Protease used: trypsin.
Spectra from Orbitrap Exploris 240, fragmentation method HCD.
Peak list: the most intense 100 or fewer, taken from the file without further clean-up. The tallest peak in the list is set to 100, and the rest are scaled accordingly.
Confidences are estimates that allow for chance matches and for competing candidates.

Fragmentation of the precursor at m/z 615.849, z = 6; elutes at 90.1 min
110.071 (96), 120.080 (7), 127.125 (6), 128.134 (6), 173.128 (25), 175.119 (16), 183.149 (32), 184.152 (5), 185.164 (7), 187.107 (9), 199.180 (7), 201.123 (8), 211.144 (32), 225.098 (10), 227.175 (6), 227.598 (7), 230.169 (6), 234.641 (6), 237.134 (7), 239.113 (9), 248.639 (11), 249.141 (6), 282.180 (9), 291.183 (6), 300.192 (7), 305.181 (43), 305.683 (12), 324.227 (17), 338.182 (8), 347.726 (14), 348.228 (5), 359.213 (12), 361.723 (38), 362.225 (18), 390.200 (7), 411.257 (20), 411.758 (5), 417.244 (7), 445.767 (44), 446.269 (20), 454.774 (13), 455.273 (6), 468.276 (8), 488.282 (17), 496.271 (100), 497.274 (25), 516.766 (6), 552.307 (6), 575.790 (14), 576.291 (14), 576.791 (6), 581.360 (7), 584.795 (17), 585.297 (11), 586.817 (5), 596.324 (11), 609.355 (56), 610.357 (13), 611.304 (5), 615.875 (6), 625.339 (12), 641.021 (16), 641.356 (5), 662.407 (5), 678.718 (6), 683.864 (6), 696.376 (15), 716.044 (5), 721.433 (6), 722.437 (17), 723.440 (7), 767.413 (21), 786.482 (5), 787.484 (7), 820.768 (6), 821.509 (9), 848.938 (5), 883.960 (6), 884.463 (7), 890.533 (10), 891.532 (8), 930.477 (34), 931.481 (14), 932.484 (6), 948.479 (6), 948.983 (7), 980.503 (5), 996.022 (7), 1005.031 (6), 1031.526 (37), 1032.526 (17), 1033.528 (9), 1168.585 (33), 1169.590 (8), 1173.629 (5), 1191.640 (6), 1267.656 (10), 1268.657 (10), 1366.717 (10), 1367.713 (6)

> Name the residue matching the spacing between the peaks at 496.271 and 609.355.
Delta = 113.084; match: leucine or isoleucine (L/I) (residue mass 113.084).

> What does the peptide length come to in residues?
31 residues long.

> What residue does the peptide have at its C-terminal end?
Arginine, i.e. R.

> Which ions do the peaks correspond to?
175.119: y1 | 417.244: y3 | 488.282: y4 | 625.339: y5 | 696.376: y6 | 767.413: y7 | 930.477: y8 | 1031.526: y9 | 1168.585: y10 | 584.795: y10++ | 390.200: y10+++ | 1267.656: y11 | 1366.717: y12 | 683.864: y12++ | 883.960: y16++ | 948.479: y17++ | 1005.031: y18++ | 716.044: y19+++ | 359.213: b1 | 496.271: b2 | 248.639: b2++ | 609.355: b3 | 305.181: b3++ | 722.437: b4 | 361.723: b4++ | 821.509: b5 | 411.257: b5++ | 454.774: b6++ | 575.790: y10-H2O++ | 996.022: y18-H2O++ | 890.533: b6-H2O | 445.767: b6-H2O++ | 468.276: a2 | 581.360: a3 | 173.128: internal SI-CO | 183.149: internal IP-CO | 187.107: internal VS | 199.180: internal LL-CO | 201.123: internal SI | 211.144: internal IP | 225.098: internal SH | 227.175: internal LL | 237.134: internal VH | 239.113: internal HT | 282.180: internal LVS-H2O | 300.192: internal LVS | 324.227: internal IPL | 338.182: internal ISH | 110.071: H immonium | 230.169: intact tag | 127.125: reporter ion | 128.134: reporter ion | 184.152: internal IP-CO isotope | 249.141: b2++ isotope | 305.683: b3++ isotope | 362.225: b4++ isotope | 411.758: b5++ isotope | 446.269: b6-H2O++ isotope | 455.273: b6++ isotope | 497.274: b2 isotope | 576.291: y10-H2O++ isotope | 576.791: y10-H2O++ 2nd isotope | 585.297: y10++ isotope | 610.357: b3 isotope | 723.440: b4 isotope | 884.463: y16++ isotope | 891.532: b6-H2O isotope | 931.481: y8 isotope | 932.484: y8 2nd isotope | 948.983: y17++ isotope | 1032.526: y9 isotope | 1033.528: y9 2nd isotope | 1169.590: y10 isotope | 1268.657: y11 isotope | 1367.713: y12 isotope

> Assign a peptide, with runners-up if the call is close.
(+229.16)-EHLLVSIPLLISHLEAESIVVHTYAAHALER
ID confidence: 0.99